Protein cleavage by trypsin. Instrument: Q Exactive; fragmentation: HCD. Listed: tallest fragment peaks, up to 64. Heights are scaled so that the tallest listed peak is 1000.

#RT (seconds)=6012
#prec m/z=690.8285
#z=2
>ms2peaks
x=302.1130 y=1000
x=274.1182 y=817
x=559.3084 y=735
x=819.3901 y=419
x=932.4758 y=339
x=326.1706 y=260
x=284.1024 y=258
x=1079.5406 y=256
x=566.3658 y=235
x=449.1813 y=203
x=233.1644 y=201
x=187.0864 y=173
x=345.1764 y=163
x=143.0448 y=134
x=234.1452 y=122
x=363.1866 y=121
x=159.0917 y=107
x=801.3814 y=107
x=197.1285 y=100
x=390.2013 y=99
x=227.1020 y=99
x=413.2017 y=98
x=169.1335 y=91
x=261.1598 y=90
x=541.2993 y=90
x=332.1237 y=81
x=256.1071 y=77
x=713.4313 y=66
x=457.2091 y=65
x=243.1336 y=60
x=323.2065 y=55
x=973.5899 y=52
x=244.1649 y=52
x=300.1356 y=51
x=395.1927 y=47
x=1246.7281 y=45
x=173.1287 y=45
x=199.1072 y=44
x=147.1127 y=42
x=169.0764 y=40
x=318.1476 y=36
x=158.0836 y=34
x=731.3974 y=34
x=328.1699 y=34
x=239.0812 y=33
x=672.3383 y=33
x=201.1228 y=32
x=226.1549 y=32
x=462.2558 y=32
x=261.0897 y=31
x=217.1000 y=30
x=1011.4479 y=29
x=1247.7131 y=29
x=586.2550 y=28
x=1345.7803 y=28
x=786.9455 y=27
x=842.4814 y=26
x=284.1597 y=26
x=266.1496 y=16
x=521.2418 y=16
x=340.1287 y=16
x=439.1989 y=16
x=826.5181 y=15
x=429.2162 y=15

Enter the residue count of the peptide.
The peptide is 11 residues long.

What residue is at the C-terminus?
Lysine, written K.

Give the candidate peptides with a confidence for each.
DWFIEMPVESK, probability 99%

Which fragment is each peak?
y1 147.1127; imm W 159.0917; PV-28 internal 169.1335; PV internal 197.1285; FI-28 internal 233.1644; y2 234.1452; IE internal 243.1336; EM internal 261.0897; FI internal 261.1598; a2 274.1182; b2-18 284.1024; b2 302.1130; PVE internal 326.1706; MPV internal 328.1699; y3-18 345.1764; y3 363.1866; FIE internal 390.2013; PVES internal 413.2017; b3 449.1813; EMPV internal 457.2091; y4 462.2558; FIEM internal 521.2418; y5-18 541.2993; y5 559.3084; y6-18 672.3383; y7-18 801.3814; y7 819.3901; y8 932.4758; y9 1079.5406

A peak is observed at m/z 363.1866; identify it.
Peak m/z 363.1866 -> y3: the last 3 residues (ESK), charge 1+.

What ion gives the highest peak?
Ion b2 is the peak at m/z 302.1130: the first 2 residues (DW), charge 1+.